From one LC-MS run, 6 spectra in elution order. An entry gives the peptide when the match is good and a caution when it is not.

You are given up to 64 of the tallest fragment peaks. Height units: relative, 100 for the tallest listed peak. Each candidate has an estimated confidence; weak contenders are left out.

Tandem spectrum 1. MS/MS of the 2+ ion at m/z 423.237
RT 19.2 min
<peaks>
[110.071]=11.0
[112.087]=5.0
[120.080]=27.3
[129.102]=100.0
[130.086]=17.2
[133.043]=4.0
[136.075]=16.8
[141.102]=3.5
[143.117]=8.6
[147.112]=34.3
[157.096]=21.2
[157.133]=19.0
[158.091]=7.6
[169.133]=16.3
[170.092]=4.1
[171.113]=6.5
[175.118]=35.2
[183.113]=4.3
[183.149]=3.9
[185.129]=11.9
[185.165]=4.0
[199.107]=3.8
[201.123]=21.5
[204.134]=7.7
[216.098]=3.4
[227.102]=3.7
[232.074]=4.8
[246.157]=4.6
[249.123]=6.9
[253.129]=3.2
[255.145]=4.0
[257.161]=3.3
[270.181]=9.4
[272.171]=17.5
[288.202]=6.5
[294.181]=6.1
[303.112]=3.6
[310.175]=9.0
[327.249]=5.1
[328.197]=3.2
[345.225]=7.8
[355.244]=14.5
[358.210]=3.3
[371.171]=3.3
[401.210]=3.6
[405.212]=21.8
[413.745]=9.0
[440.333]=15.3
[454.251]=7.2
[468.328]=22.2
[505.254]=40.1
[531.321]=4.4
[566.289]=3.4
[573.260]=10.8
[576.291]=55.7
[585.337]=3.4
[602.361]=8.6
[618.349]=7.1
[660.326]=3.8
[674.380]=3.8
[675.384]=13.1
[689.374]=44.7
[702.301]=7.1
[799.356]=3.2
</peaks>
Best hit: GVLAC(+57.02)AVR (favoured)
Ion assignments:
<peaks>
[110.071]=11.0 "none"
[112.087]=5.0 "imm R-NH3"
[120.080]=27.3 "none"
[129.102]=100.0 "a2+"
[130.086]=17.2 "none"
[133.043]=4.0 "imm C(cam)"
[136.075]=16.8 "none"
[141.102]=3.5 "none"
[143.117]=8.6 "int(AV-CO)"
[147.112]=34.3 "none"
[157.096]=21.2 "b2+"
[157.133]=19.0 "int(LA-CO)"
[158.091]=7.6 "y1-NH3+"
[169.133]=16.3 "none"
[170.092]=4.1 "none"
[171.113]=6.5 "int(AV)"
[175.118]=35.2 "y1+"
[183.113]=4.3 "none"
[183.149]=3.9 "none"
[185.129]=11.9 "int(LA)"
[185.165]=4.0 "none"
[199.107]=3.8 "none"
[201.123]=21.5 "none"
[204.134]=7.7 "none"
[216.098]=3.4 "none"
[227.102]=3.7 "none"
[232.074]=4.8 "int(AC(+57.02))"
[246.157]=4.6 "none"
[249.123]=6.9 "none"
[253.129]=3.2 "y4++"
[255.145]=4.0 "none"
[257.161]=3.3 "y2-NH3+"
[270.181]=9.4 "b3+"
[272.171]=17.5 "none"
[288.202]=6.5 "none"
[294.181]=6.1 "none"
[303.112]=3.6 "int(AC(+57.02)A)"
[310.175]=9.0 "none"
[327.249]=5.1 "none"
[328.197]=3.2 "y3-NH3+"
[345.225]=7.8 "y3+"
[355.244]=14.5 "none"
[358.210]=3.3 "none"
[371.171]=3.3 "none"
[401.210]=3.6 "none"
[405.212]=21.8 "none"
[413.745]=9.0 "none"
[440.333]=15.3 "none"
[454.251]=7.2 "none"
[468.328]=22.2 "none"
[505.254]=40.1 "y4+"
[531.321]=4.4 "none"
[566.289]=3.4 "none"
[573.260]=10.8 "none"
[576.291]=55.7 "y5+"
[585.337]=3.4 "none"
[602.361]=8.6 "none"
[618.349]=7.1 "none"
[660.326]=3.8 "none"
[674.380]=3.8 "none"
[675.384]=13.1 "none"
[689.374]=44.7 "y6+"
[702.301]=7.1 "none"
[799.356]=3.2 "none"
</peaks>
Probably co-isolated: RVVLPEGDEPR/3 at m/z 422.90, with y2+ 272.171, b3+ 355.244, y3+ 401.210, b4+ 468.328, y5+ 573.260, y6+ 702.301, y7+ 799.356

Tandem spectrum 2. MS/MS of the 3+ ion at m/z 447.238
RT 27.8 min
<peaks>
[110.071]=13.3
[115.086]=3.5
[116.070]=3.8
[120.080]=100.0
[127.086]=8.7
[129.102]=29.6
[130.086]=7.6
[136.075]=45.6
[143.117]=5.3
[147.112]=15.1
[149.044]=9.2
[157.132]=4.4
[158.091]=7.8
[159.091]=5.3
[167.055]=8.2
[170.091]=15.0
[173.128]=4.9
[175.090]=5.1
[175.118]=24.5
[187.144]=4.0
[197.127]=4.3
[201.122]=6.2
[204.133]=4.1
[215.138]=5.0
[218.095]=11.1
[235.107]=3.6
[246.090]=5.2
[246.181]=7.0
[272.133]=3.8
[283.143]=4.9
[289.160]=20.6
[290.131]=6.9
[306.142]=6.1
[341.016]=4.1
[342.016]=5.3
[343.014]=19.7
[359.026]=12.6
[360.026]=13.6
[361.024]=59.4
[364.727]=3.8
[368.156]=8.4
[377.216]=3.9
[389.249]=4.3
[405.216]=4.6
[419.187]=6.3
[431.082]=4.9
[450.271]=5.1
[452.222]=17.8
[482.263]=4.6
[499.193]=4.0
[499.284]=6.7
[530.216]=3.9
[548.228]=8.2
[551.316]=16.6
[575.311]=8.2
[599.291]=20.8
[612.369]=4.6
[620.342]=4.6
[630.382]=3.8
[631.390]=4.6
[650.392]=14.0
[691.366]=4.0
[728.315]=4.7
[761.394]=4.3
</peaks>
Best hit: unidentified

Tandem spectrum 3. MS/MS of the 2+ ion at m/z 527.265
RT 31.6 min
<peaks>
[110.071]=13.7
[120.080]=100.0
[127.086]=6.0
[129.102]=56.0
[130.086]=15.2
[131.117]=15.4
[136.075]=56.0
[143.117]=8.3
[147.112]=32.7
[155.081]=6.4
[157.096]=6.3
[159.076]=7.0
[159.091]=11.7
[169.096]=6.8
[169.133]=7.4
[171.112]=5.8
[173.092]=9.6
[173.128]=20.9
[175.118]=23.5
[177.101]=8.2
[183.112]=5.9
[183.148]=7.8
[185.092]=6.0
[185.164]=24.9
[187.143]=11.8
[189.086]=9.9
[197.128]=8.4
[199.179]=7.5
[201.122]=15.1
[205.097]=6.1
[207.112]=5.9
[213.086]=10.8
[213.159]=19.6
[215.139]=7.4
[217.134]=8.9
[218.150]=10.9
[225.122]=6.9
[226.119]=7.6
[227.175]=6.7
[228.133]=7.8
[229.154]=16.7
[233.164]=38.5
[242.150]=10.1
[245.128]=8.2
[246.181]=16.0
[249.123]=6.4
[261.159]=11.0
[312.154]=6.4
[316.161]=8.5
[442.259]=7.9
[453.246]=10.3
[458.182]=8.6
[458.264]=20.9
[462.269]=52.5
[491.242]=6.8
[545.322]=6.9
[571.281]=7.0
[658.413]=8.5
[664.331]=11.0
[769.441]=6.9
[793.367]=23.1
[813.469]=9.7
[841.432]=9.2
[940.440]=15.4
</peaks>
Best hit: none found

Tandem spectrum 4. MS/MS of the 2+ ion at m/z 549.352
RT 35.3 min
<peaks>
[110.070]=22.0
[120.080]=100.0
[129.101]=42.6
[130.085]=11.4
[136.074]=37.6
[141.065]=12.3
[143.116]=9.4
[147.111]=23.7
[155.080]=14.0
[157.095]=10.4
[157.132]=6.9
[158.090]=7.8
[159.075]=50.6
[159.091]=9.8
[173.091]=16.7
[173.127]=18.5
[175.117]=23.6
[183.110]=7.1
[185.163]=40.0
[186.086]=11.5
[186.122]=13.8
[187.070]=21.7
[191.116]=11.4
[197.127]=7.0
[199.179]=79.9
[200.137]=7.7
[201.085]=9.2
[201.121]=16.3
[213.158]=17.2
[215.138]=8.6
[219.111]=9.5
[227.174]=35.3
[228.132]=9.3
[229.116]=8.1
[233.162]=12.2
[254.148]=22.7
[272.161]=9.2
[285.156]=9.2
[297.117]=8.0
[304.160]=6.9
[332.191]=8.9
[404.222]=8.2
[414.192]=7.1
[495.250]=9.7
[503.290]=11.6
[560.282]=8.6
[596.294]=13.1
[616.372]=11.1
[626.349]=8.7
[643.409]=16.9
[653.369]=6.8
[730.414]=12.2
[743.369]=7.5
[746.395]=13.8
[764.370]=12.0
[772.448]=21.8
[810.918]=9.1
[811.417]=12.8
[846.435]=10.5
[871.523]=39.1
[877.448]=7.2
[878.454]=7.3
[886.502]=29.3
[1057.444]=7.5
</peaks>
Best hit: none found

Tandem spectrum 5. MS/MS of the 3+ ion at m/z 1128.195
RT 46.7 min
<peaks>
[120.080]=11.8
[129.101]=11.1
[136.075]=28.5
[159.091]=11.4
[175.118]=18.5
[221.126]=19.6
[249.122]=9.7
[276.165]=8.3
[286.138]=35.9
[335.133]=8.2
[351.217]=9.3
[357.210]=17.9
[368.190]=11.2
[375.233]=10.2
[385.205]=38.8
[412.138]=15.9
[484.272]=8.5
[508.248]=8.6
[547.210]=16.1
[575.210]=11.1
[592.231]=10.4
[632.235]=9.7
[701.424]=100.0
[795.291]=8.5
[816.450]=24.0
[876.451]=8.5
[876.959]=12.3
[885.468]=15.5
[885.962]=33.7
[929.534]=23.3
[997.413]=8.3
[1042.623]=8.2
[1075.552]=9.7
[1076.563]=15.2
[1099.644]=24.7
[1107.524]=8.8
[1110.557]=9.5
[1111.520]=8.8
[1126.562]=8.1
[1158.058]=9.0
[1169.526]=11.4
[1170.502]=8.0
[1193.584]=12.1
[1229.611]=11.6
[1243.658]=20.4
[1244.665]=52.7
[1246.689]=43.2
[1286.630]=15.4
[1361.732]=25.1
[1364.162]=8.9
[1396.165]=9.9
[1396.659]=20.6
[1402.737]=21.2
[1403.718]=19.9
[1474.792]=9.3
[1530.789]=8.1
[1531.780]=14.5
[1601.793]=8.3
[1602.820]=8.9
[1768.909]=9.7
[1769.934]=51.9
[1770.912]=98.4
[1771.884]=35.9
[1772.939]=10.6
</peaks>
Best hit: no confident match

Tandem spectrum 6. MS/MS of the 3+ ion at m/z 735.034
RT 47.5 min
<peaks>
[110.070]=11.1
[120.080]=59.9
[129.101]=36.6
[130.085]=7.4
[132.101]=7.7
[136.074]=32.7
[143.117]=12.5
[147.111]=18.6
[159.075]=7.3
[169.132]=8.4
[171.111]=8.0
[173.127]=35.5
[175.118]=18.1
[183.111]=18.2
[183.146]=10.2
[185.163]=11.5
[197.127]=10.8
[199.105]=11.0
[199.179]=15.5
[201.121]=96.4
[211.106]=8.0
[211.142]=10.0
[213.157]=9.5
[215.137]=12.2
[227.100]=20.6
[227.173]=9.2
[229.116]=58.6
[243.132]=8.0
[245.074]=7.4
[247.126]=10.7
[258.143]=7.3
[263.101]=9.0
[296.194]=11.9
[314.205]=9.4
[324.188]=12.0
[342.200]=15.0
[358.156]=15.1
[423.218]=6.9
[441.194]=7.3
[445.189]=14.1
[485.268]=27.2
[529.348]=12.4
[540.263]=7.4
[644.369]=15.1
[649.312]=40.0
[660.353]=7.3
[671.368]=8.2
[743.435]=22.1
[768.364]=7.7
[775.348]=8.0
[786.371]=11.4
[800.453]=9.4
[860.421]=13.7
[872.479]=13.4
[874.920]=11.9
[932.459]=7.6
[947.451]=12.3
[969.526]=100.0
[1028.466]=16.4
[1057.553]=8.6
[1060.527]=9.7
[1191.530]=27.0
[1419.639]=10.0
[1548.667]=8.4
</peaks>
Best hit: EVLLSIEDIYNQHPEFEK (favoured) / EVLLSIEEVYNQHPEFEK (outside chance)
More than one peptide fits the precursor and some of the fragments.
Ion assignments (best match):
<peaks>
[110.070]=11.1 "imm H"
[120.080]=59.9 "imm F"
[129.101]=36.6 "y1-H2O+"
[130.085]=7.4 "y1-NH3+"
[132.101]=7.7 "none"
[136.074]=32.7 "imm Y"
[143.117]=12.5 "none"
[147.111]=18.6 "y1+"
[159.075]=7.3 "none"
[169.132]=8.4 "none"
[171.111]=8.0 "none"
[173.127]=35.5 "none"
[175.118]=18.1 "none"
[183.111]=18.2 "none"
[183.146]=10.2 "none"
[185.163]=11.5 "int(VL-CO)"
[197.127]=10.8 "none"
[199.105]=11.0 "int(PE-CO)"
[199.179]=15.5 "int(LL-CO)"
[201.121]=96.4 "a2+"
[211.106]=8.0 "b2-H2O+"
[211.142]=10.0 "none"
[213.157]=9.5 "int(VL)"
[215.137]=12.2 "int(IE-CO)"
[227.100]=20.6 "int(PE)"
[227.173]=9.2 "int(LL)"
[229.116]=58.6 "b2+"
[243.132]=8.0 "int(IE)"
[245.074]=7.4 "int(ED)"
[247.126]=10.7 "none"
[258.143]=7.3 "y2-H2O+"
[263.101]=9.0 "none"
[296.194]=11.9 "none"
[314.205]=9.4 "a3+"
[324.188]=12.0 "b3-H2O+"
[342.200]=15.0 "b3+"
[358.156]=15.1 "int(IED)"
[423.218]=6.9 "y3+"
[441.194]=7.3 "none"
[445.189]=14.1 "int(SIED)"
[485.268]=27.2 "none"
[529.348]=12.4 "none"
[540.263]=7.4 "none"
[644.369]=15.1 "none"
[649.312]=40.0 "y5+"
[660.353]=7.3 "none"
[671.368]=8.2 "none"
[743.435]=22.1 "none"
[768.364]=7.7 "y6-H2O+"
[775.348]=8.0 "none"
[786.371]=11.4 "y6+"
[800.453]=9.4 "none"
[860.421]=13.7 "none"
[872.479]=13.4 "none"
[874.920]=11.9 "none"
[932.459]=7.6 "none"
[947.451]=12.3 "none"
[969.526]=100.0 "none"
[1028.466]=16.4 "y8+"
[1057.553]=8.6 "none"
[1060.527]=9.7 "none"
[1191.530]=27.0 "y9+"
[1419.639]=10.0 "y11+"
[1548.667]=8.4 "y12+"
</peaks>

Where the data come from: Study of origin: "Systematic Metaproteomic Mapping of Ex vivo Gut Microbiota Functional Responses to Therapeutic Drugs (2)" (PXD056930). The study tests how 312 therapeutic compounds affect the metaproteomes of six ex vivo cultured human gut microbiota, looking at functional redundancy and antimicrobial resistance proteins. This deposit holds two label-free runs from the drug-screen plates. Conditions of this sample: organism: human gut metagenome; material: feces (ex vivo cultured gut microbiota). Digested with trypsin. The instrument was Orbitrap Exploris 480, and the fragmentation method was HCD.